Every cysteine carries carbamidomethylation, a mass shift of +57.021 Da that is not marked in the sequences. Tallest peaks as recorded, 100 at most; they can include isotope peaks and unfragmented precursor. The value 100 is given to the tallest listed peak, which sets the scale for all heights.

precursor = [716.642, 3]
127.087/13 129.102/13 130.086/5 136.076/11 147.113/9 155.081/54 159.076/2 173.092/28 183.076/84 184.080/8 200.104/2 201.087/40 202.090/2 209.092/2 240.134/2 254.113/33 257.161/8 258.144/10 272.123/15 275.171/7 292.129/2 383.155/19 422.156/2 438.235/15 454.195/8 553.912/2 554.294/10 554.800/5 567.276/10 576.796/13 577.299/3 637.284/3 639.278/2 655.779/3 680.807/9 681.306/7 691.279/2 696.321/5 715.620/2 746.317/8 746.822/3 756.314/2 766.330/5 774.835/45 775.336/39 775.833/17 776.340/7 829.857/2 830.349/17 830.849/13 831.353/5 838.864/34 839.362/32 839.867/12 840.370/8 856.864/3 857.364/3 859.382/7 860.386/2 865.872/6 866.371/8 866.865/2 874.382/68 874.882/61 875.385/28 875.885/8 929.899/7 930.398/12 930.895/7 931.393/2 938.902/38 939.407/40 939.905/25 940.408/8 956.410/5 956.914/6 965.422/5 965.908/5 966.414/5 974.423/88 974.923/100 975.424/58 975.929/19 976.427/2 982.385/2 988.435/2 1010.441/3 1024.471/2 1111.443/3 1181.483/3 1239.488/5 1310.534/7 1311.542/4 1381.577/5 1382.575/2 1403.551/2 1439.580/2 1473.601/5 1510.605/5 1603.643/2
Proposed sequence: (ac)-SAAEAQGMSREEYEEYQK
Est. probability: 99%
Close rivals: -
Chemical formula: C89H134N24O36S
Backbone bonds with an ion: 15 of 17
From protein: Complexin-3 (CPLX3, Q8WVH0)
Protein positions: 32-49
Taxon: Homo sapiens
Order not shown by the fragments: S1-A2, R10-E11
Fragment assignments:
m/z 147.11: y1
m/z 275.17: y2
m/z 438.24: y3
m/z 567.28: y4
m/z 696.32: y5
m/z 859.38: y6
m/z 988.44: y7
m/z 637.28: y9 2+
m/z 680.81: y10 2+
m/z 746.32: y11 2+
m/z 774.84: y12 2+
m/z 838.86: y13 2+
m/z 874.38: y14 2+
m/z 938.90: y15 2+
m/z 974.42: y16 2+
m/z 201.09: b2
m/z 272.12: b3
m/z 129.10: y1-H2O
m/z 130.09: y1-NH3
m/z 257.16: y2-H2O
m/z 258.14: y2-NH3
m/z 766.33: y12-NH3 2+
m/z 829.86: y13-H2O 2+
m/z 830.35: y13-NH3 2+
m/z 865.87: y14-NH3 2+
m/z 929.90: y15-H2O 2+
m/z 930.40: y15-NH3 2+
m/z 965.42: y16-H2O 2+
m/z 965.91: y16-NH3 2+
m/z 183.08: b2-H2O
m/z 254.11: b3-H2O
m/z 383.16: b4-H2O
m/z 454.20: b5-H2O
m/z 639.28: b7-H2O
m/z 173.09: a2
m/z 200.10: int(AQ)
m/z 292.13: int(YQ)
m/z 422.16: int(EEY)
m/z 136.08: imm. Y
m/z 184.08: b2-H2O 13C
m/z 202.09: b2 13C
m/z 681.31: y10 2+ 13C
m/z 746.82: y11 2+ 13C
m/z 775.34: y12 2+ 13C
m/z 775.83: y12 2+ 13C2
m/z 776.34: y12 2+ 13C3
m/z 830.85: y13-NH3 2+ 13C
m/z 831.35: y13-NH3 2+ 13C2
m/z 839.36: y13 2+ 13C
m/z 839.87: y13 2+ 13C2
m/z 840.37: y13 2+ 13C3
m/z 860.39: y6 13C
m/z 866.37: y14-NH3 2+ 13C
m/z 874.88: y14 2+ 13C
m/z 875.39: y14 2+ 13C2
m/z 875.89: y14 2+ 13C3
m/z 930.90: y15-NH3 2+ 13C
m/z 931.39: y15-NH3 2+ 13C2
m/z 939.41: y15 2+ 13C
m/z 939.91: y15 2+ 13C2
m/z 940.41: y15 2+ 13C3
m/z 966.41: y16-NH3 2+ 13C
m/z 974.92: y16 2+ 13C
m/z 975.42: y16 2+ 13C2
m/z 975.93: y16 2+ 13C3

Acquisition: organism=Homo sapiens. The digesting enzyme was trypsin. The method of fragmentation was HCD.